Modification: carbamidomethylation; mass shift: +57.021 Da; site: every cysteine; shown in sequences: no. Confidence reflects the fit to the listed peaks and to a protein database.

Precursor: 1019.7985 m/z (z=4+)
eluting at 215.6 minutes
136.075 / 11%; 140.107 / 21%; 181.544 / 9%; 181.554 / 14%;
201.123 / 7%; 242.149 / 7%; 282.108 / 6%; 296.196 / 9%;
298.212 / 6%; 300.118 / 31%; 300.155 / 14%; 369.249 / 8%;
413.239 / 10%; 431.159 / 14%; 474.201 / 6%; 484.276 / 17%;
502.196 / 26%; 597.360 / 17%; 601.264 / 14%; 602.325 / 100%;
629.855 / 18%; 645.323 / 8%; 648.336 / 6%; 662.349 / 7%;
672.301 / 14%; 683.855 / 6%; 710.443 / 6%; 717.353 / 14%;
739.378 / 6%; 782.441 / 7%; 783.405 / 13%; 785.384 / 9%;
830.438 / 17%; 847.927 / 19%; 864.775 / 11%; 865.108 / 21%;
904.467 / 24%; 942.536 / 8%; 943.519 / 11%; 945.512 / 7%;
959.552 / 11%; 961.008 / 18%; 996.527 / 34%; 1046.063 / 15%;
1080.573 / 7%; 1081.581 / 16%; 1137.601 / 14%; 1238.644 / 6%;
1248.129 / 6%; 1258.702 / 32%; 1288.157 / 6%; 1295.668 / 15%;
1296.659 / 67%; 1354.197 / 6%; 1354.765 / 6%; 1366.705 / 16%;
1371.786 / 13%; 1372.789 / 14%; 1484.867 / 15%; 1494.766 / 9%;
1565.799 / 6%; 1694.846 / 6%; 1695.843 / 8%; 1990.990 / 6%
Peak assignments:
| m/z | ion |
|---|---|
| 602.33 | y6 |
| 717.35 | y7 +D |
| 830.44 | y8 +I |
| 943.52 | y9 +I |
| 1080.57 | y10 +H |
| 1137.60 | y11 +G |
| 1238.64 | y12 +T |
| 1295.67 | y13 +G |
| 648.34 | y13²⁺ |
| 1366.71 | y14 +A |
| 683.86 | y14²⁺ |
| 1494.77 | y15 +Q |
| 1565.80 | y16 +A |
| 783.41 | y16²⁺ |
| 1694.85 | y17 +E |
| 847.93 | y17²⁺ |
| 904.47 | y18²⁺ +L |
| 961.01 | y19²⁺ +L |
| 996.53 | y20²⁺ +A |
| 1046.06 | y21²⁺ +V |
| 1081.58 | y22²⁺ +A |
| 1248.13 | y25²⁺ +SDM |
| 1296.66 | y26²⁺ +P |
| 864.78 | y26³⁺ |
| 201.12 | b2 +LS |
| 662.35 | b6 |
| 959.55 | b8 +LK(+56.03) |
| 1258.70 | b10 +K(+56.03)D |
| 629.86 | b10²⁺ |
| 1371.79 | b11 +L |
| 1484.87 | b12 +L |
| 739.38 | y15-NH3²⁺ |
| 296.20 | b3-H2O |
| 645.32 | b6-NH3 |
| 942.54 | b8-NH3 |
| 1354.77 | b11-NH3 |
| 242.15 | AVA internal |
| 282.11 | PSD-H2O internal |
| 298.21 | LK(+56.03) internal |
| 300.12 | PSD internal |
| 300.16 | K(+56.03)D internal |
| 369.25 | K(+56.03)K(+56.03) internal |
| 413.24 | K(+56.03)DL internal |
| 431.16 | PSDM internal |
| 484.28 | K(+56.03)K(+56.03)D internal |
| 502.20 | PSDMA internal |
| 597.36 | LK(+56.03)K(+56.03)D internal |
| 601.26 | PSDMAV internal |
| 136.08 | imm(Y) |
| 865.11 | y26³⁺ iso1 |
| 1372.79 | b11 iso1 |
| 1695.84 | y17 iso1 |
Candidates: {"LSIYNALK(+56.03)K(+56.03)DLLPSDMAVALLEAQAGTGHIIDPATSAR": "probable"}
Modifications: propionylation on K8 and propionylation on K9; Chemical formula: C181H299N47O57S; Error: -0.4 ppm; Species: Homo sapiens; Residues whose order the peaks leave open: L1-S2, I3-A6, L7-K8, K9-D10, S14-M16, P33-R38

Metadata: The study covers Escherichia coli and Homo sapiens. Experimental condition: strain: A549; material: cells; treatment: 4% formaldehyde fixation; dose: 1 mM labeling reagent; time: 30 min labeling; medium: Ham's F-12K with 10% FBS. The peptides come from proteins digested with trypsin. Mass spectrometer Orbitrap Eclipse, fragmentation HCD.